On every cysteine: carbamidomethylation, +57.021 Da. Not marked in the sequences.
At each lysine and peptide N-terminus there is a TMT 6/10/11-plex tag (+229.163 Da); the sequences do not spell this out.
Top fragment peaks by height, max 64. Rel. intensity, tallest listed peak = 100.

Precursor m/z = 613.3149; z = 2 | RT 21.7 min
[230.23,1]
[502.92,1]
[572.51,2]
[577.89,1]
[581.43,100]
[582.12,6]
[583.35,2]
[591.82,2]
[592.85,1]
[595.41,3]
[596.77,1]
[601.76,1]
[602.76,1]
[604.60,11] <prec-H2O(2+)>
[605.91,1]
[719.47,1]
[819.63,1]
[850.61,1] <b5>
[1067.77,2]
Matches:
1) LM[Oxidation]TQMNSR - 0.85
Modifications: oxidation on M2
Elemental formula: C46[13C]4H89N14[15N]O16S2
Monoisotopic mass: 1224.6158 Da
Precursor error: -0.4 ppm
Bond coverage: 1 of 7
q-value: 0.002
Source protein: Hydroxysteroid dehydrogenase-like protein 2 (Hsdl2, Q2TPA8)
Protein's organism: Mus musculus
Observed mass: 1224.615 Da
Residues whose order the peaks leave open: L1-M5, N6-R8

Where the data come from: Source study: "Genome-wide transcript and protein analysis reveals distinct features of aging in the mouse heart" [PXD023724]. Species of origin: Mus musculus. Sample details: strain: Diversity Outbred; material: heart; mixed in run: 10 mice of ages 6, 12 and 18 months, both sexes. Digestion protease: trypsin. The fragmentation method was CID, and the measurements were made on Orbitrap Fusion. MS2 resolution: low (0.5 m/z tolerance).